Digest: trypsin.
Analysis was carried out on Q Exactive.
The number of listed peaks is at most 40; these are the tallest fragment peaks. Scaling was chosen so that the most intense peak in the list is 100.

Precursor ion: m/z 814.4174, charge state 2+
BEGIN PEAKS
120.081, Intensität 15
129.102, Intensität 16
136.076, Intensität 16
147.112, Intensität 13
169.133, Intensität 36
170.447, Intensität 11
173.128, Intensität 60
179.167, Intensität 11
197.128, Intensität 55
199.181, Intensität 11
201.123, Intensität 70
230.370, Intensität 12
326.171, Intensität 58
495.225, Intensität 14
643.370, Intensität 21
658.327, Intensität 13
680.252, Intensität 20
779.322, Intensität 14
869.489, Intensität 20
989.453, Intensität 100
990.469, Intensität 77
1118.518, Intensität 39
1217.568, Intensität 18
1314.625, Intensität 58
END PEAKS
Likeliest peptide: SLLPVEPLVDEC[Carbamidomethyl]EK
Confidence in the match: 0.99
PTMs: carbamidomethylation on C12 | Molecular formula: C71H118N16O25S | Calculated mass: 1626.8175 Da | Error: +1.7 ppm | Backbone bonds with an ion: 7 of 13 | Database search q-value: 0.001
Ion assignments:
y1	147.112
y5	680.252
y6	779.322
y8	989.453
y8²⁺	495.225
y10	1217.568
y11	1314.625
b2	201.123
y1-H2O	129.102
a2	173.128
int. PV-CO	169.133
int. PV	197.128
int. PVE	326.171